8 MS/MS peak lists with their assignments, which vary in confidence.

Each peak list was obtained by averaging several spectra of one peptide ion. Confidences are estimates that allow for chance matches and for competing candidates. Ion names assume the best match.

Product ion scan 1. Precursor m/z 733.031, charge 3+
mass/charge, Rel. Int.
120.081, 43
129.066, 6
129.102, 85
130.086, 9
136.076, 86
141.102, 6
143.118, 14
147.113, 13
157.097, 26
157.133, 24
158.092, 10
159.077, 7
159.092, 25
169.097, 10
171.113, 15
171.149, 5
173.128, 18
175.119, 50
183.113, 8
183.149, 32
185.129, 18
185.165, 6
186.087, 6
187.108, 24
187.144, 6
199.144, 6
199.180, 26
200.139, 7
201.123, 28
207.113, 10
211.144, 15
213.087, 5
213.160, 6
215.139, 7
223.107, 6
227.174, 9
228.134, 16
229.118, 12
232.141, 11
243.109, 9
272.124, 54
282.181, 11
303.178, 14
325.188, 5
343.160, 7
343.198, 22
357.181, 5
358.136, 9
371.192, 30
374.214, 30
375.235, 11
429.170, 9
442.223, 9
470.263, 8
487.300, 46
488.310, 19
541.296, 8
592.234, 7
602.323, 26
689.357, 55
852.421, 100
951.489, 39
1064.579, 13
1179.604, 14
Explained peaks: 129.07 [AG internal]; 129.10 [a2]; 136.08 [Y immonium]; 143.12 [VA-CO internal]; 157.10 [b2]; 157.13 [LA-CO internal]; 158.09 [y1-NH3]; 171.11 [VA internal]; 171.15 [VV-CO internal]; 175.12 [y1]; 185.13 [LA internal]; 185.17 [LV-CO internal]; 199.14 [VV internal]; 201.12 [DL-CO internal]; 213.16 [LV internal]; 229.12 [DL internal]; 232.14 [y2]; 272.12 [b3]; 303.18 [y3]; 343.20 [a4]; 357.18 [QDL internal]; 371.19 [b4]; 374.21 [y4]; 470.26 [b5]; 487.30 [y5]; 488.31 [y5 iso1]; 541.30 [b6]; 602.32 [y6]; 689.36 [y7]; 852.42 [y8]; 951.49 [y9]; 1064.58 [y10]; 1179.60 [y11]
Best match: GVDVVAYAN(deam)QDLVYSDLAAGR
Estimated confidence: firm, 99%
Theoretical neutral mass: 2196.0699 Da; Bond coverage: 16 of 20; Protein: Lysine/arginine/ornithine-binding periplasmic protein (argT, P09551)

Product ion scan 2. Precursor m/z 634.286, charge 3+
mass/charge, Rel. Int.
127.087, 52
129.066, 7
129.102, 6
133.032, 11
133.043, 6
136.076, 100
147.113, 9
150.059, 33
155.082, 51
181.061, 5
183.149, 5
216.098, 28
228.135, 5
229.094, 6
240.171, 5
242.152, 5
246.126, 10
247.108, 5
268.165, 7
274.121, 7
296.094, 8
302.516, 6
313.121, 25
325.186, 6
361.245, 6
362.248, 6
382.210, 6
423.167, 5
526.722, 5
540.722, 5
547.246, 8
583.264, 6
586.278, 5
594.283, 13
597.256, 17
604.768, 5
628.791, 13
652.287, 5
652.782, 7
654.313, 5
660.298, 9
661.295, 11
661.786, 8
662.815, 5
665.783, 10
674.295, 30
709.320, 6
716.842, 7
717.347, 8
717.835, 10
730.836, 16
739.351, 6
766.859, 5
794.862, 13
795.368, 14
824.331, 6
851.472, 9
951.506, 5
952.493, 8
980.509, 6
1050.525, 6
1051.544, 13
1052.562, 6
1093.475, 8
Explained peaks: 127.09 [a2]; 133.04 [C(cam) immonium]; 136.08 [Y immonium]; 150.06 [y1]; 155.08 [b2]; 228.14 [LN internal]; 229.09 [NN internal]; 240.17 [a3]; 242.15 [IQ internal]; 246.13 [C(cam)I-CO internal]; 268.17 [b3]; 274.12 [C(cam)I internal]; 313.12 [y2]; 325.19 [PLN internal]; 382.21 [b4]; 423.17 [y3-H2O]; 594.28 [b11^2+]; 665.78 [b12-NH3^2+]; 674.30 [b12^2+]; 730.84 [b13^2+]; 794.86 [b14^2+]; 795.37 [b14^2+ iso1]
Best match: GPLNNPADRDHC(cam)IQYM
Estimated confidence: firm, 99%
Theoretical neutral mass: 1899.8356 Da; Bond coverage: 8 of 15; Protein: 2-methylcitrate dehydratase (prpD, P77243)

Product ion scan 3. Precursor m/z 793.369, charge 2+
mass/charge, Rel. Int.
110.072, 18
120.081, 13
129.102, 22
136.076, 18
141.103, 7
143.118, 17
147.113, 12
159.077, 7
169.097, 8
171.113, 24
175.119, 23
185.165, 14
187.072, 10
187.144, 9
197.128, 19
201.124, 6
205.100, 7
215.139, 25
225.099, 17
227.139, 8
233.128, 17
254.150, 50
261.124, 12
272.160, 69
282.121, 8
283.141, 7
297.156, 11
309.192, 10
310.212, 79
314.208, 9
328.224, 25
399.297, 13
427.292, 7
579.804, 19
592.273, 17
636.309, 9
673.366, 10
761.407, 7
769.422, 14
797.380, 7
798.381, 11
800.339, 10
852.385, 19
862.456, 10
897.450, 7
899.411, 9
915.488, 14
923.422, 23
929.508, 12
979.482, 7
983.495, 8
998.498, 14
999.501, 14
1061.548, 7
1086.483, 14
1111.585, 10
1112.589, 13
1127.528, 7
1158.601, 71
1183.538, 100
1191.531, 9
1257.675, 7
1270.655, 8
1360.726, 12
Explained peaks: 120.08 [F immonium]; 136.08 [Y immonium]; 143.12 [a2]; 171.11 [b2]; 175.12 [y1]; 254.15 [b3-H2O]; 272.16 [b3]; 592.27 [y10^2+]; 636.31 [y5]; 852.39 [y7]; 923.42 [y8]; 1086.48 [y9]; 1183.54 [y10]
Best match: GLTMPYASEANFER
Estimated confidence: firm, 99%
Theoretical neutral mass: 1584.7242 Da; Bond coverage: 8 of 13; Protein: Superoxide oxidase CybB (cybB, P0ABE5)

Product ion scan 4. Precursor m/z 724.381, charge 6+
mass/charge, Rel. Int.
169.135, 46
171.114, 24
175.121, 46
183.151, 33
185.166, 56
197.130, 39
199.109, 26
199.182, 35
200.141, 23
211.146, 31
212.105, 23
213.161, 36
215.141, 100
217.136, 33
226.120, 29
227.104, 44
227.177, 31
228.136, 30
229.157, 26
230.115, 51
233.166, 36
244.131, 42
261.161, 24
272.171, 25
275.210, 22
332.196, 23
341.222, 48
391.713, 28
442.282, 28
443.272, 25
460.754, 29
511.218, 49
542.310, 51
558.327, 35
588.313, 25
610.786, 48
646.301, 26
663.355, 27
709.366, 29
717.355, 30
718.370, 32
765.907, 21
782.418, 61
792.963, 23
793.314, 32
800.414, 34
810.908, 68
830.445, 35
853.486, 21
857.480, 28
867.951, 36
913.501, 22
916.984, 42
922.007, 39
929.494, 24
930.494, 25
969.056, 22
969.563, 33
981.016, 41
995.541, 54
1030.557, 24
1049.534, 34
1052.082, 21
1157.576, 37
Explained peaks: 275.21 [y2]; 558.33 [y5]; 610.79 [b11^2+]; 646.30 [b12^2+]; 969.06 [y17^2+]; 969.56 [y17^2+ iso1]
Best match: HHQAYVNNANAALESLPEFANLPVEELITKLDQLPADKK
Estimated confidence: tentative, 60%
Also possible: other - tentative, 40%

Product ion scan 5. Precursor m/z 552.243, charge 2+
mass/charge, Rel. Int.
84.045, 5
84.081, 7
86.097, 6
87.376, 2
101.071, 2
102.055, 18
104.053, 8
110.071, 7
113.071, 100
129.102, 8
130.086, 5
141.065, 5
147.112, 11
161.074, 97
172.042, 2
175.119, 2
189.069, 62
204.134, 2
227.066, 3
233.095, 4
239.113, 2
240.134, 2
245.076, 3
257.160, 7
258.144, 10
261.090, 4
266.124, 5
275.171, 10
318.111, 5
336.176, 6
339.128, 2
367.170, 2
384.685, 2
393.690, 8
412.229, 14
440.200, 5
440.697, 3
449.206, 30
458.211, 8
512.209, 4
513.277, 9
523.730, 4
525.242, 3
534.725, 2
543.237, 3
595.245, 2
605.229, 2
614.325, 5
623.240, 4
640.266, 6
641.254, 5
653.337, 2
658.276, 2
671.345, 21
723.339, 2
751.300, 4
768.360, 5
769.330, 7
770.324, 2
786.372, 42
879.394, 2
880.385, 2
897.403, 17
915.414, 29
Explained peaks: 84.05 [E-H2O immonium]; 84.08 [K-NH3 immonium]; 101.07 [Q immonium]; 102.06 [E immonium]; 104.05 [M immonium]; 110.07 [H immonium]; 129.10 [y1-H2O]; 130.09 [y1-NH3]; 147.11 [y1]; 161.07 [a2]; 189.07 [b2]; 227.07 [EN(deam)-H2O internal]; 233.10 [ME-CO internal]; 239.11 [TH internal]; 245.08 [EN(deam) internal]; 257.16 [y2-H2O]; 258.14 [y2-NH3]; 261.09 [ME internal]; 266.12 [HQ internal]; 275.17 [y2]; 318.11 [b3]; 336.18 [y6^2+]; 367.17 [THQ internal]; 384.69 [y7-H2O^2+]; 393.69 [y7^2+]; 412.23 [y3]; 449.21 [y8-H2O^2+]; 458.21 [y8^2+]; 513.28 [y4]; 523.73 [y9^2+]; 543.24 [prec-H2O^2+]; 614.33 [y5]; 653.34 [y6-H2O]; 671.35 [y6]; 768.36 [y7-H2O]; 786.37 [y7]; 897.40 [y8-H2O]; 915.41 [y8]
Best match: GMEN(deam)GTTHQK
Estimated confidence: firm, 99%
Theoretical neutral mass: 1102.4713 Da; Bond coverage: 9 of 9; Protein: ABC transporter arginine-binding protein 1 (artJ, P30860)

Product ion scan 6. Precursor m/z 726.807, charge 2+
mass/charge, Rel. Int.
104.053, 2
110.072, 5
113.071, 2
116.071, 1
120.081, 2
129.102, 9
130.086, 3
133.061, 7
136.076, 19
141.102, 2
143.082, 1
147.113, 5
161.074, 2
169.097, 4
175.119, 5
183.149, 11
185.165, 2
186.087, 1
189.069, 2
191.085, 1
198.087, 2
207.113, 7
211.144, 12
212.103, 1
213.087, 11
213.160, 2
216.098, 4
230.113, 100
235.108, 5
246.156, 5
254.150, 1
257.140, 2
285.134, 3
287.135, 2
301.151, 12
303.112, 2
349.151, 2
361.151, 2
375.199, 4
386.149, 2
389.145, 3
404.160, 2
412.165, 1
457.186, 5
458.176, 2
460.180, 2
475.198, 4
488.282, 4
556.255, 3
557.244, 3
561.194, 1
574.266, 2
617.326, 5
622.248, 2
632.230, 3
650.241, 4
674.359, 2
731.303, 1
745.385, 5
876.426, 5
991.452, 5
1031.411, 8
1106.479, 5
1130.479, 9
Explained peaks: 104.05 [M immonium]; 133.06 [y1]; 136.08 [Y immonium]; 141.10 [AP-CO internal]; 161.07 [a2]; 169.10 [AP internal]; 189.07 [b2]; 198.09 [NT-H2O internal]; 207.11 [YA-CO internal]; 212.10 [y2-H2O]; 213.09 [y2-NH3]; 216.10 [NT internal]; 230.11 [y2]; 235.11 [YA internal]; 287.14 [NTA internal]; 301.15 [y3]; 303.11 [b3]; 349.15 [GGYA internal]; 386.15 [b4-H2O]; 404.16 [b4]; 457.19 [b5-H2O]; 458.18 [b5-NH3]; 475.20 [b5]; 556.26 [b6-H2O]; 557.24 [b6-NH3]; 574.27 [b6]
Best match: GMNTAVGDEGGYAPN
Estimated confidence: firm, 99%
Theoretical neutral mass: 1451.5987 Da; Bond coverage: 8 of 14; Protein: Enolase (eno, P0A6P9)

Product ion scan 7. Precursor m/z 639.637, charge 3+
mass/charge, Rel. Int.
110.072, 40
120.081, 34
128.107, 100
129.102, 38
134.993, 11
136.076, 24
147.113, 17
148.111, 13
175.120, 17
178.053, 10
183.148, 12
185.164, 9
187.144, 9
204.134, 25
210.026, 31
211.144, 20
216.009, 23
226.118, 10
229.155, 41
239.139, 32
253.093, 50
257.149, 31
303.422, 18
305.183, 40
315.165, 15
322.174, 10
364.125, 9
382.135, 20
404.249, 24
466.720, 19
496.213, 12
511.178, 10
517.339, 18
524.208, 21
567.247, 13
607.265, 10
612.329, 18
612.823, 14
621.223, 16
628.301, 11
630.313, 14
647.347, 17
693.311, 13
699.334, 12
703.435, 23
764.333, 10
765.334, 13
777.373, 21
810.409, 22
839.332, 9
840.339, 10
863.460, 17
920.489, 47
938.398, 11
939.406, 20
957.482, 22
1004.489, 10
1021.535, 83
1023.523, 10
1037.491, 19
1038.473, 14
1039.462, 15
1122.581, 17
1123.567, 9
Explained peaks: 110.07 [H immonium]; 120.08 [F immonium]; 136.08 [Y immonium]; 175.12 [y1]; 315.17 [y6-H2O^2+]; 630.31 [y6-NH3]; 647.35 [y6]; 810.41 [y7]; 957.48 [y8]
Best match: HYDEKGMVFYTNLGSR
Estimated confidence: good, 90%
Theoretical neutral mass: 1915.8887 Da; Bond coverage: 4 of 15; Protein: Pyridoxine/pyridoxamine 5'-phosphate oxidase (pdxH, P0AFI7)

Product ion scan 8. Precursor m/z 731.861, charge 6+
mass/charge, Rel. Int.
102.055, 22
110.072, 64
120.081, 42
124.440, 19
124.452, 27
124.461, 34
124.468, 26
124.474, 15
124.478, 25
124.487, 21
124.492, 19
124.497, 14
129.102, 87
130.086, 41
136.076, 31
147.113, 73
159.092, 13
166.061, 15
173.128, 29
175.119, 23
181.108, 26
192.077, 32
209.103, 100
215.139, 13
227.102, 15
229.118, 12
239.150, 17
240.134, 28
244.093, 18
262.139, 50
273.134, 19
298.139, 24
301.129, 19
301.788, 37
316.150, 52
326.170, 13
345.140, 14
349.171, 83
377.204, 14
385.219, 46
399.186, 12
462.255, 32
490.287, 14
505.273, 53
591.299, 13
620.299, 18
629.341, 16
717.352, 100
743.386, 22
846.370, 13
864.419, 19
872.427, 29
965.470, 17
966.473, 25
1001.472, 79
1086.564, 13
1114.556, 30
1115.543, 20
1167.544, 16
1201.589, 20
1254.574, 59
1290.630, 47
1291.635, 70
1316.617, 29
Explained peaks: 102.06 [E immonium]; 110.07 [H immonium]; 120.08 [F immonium]; 136.08 [Y immonium]; 159.09 [W immonium]; 175.12 [y1]; 505.27 [y4-NH3]; 620.30 [y16^3+]; 864.42 [b16^2+]; 1167.54 [y9]; 1201.59 [y21^2+]; 1254.57 [y10]
Best match: HPLLTATQEGNYN(deam)GTEGISALPFN(deam)GIILAHSNESEWVTFR
Estimated confidence: tentative, 45%
Also possible: IDLLDDEGMAFVNEQMDIYRNIGYRVLMVSSHTQDGLK - speculative, 15%; HPLLTATQEGN(deam)YNGTEGISALPFN(deam)GIILAHSNESEWVTFR - speculative, 5%; HPLLTATQEGN(deam)YN(deam)GTEGISALPFNGIILAHSNESEWVTFR - speculative, 5%; other - speculative, 30%

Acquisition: Species sampled: Escherichia coli. Fragmentation method: HCD.